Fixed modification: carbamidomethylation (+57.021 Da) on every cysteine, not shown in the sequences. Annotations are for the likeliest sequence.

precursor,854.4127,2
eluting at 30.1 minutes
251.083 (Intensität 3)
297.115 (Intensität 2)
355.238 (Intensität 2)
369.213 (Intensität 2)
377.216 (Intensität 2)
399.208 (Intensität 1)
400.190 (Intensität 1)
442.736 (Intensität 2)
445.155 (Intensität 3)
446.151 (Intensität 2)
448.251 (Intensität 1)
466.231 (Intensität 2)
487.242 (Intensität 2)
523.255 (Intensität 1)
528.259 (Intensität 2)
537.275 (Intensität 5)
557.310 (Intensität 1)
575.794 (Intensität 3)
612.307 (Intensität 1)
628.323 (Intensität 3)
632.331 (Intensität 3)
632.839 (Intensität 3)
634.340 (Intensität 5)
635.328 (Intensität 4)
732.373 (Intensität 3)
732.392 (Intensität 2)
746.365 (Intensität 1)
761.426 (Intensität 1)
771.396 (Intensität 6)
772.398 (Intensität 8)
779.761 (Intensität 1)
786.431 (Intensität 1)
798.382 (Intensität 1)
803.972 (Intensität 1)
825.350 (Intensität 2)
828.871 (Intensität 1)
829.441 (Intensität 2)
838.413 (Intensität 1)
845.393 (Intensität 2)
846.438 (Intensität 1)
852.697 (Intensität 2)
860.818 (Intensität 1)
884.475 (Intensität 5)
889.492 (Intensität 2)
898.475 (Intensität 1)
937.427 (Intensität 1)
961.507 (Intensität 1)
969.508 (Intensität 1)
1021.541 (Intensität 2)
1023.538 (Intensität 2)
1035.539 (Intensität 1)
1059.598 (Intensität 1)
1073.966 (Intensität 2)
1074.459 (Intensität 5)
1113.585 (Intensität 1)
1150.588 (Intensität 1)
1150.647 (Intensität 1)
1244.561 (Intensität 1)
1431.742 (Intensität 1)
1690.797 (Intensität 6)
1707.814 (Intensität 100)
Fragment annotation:
- y3 +TTR, 377.216
- y4 +A, 448.251
- y5 +W, 634.340
- y6 +H, 771.396
- y7 +I, 884.475
- y7²⁺, 442.736
- y8 +H, 1021.541
- y9 +E, 1150.588
- y9²⁺, 575.794
- y10²⁺ +L, 632.331
- y12²⁺ +AE, 732.373
- b4, 445.155
- b8, 937.427
- precursor-H2O²⁺, 845.393
- precursor, 1707.814
Suggested sequence: EDAELEHIHWATTR
Probability: 0.90
Mods: none; Intensity explained: 60%; Cleavages seen: 9 of 13; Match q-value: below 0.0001; From protein: 5-dehydro-2-deoxygluconokinase IolC (iolC, A0A0H3C6B4); Location: 343-356; Species: Caulobacter vibrioides; Observed mass: 1706.811 Da

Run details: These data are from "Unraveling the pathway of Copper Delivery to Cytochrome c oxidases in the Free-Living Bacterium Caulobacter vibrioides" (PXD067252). Species of origin: Caulobacter vibrioides NA1000. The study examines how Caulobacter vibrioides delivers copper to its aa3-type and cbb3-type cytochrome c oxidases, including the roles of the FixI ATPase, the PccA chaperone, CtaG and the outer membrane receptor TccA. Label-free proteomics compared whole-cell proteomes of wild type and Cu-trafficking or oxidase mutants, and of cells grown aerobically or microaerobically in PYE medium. Conditions of this sample: strain: NA1000; material: whole cells. The proteins were cleaved with trypsin. What were the spectra measured on? timsTOF Pro.